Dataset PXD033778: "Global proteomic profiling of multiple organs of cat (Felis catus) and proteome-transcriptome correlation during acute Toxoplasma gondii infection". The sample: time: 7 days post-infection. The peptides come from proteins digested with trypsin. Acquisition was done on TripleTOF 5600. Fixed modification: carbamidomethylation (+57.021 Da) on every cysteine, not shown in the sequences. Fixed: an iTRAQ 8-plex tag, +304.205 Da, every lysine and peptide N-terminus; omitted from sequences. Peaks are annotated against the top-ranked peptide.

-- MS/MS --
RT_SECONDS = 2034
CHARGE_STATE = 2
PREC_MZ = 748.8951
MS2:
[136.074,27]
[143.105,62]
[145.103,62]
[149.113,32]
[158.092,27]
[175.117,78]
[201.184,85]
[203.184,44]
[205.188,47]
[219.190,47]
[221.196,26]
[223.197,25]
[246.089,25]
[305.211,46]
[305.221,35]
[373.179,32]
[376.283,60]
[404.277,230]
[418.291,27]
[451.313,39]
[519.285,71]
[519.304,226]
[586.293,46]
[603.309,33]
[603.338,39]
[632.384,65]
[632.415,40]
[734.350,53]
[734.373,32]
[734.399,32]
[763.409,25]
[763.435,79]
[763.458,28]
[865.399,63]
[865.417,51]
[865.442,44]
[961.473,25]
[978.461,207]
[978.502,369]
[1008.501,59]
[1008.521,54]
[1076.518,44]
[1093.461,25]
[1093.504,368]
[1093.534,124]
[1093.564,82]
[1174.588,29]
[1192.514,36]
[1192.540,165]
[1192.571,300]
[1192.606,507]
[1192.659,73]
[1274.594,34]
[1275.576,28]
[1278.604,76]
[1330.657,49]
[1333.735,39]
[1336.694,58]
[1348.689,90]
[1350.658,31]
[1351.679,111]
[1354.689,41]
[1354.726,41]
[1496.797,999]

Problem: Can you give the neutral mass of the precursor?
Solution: 1495.776 Da, where the mass equals 2 times (m/z − 1.00728).

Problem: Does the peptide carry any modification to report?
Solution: No, none to report.

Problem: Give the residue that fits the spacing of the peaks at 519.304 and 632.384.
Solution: With a residue mass of 113.084, leucine or isoleucine (L/I) matches the gap of 113.080.

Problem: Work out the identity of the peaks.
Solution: 175.117 y1, 603.309 y5, 734.350 y6, 865.399 y7, 978.502 y8, 1093.504 y9, 404.277 b1, 519.304 b2, 632.384 b3, 763.435 b4, 1008.521 b6, 158.092 y1-NH3, 373.179 y3-NH3, 586.293 y5-NH3, 961.473 y8-NH3, 376.283 a1, 305.211 cleaved tag

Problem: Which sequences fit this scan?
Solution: VDLMMNVNTR
Match probability: 99%

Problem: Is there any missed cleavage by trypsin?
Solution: No site was missed.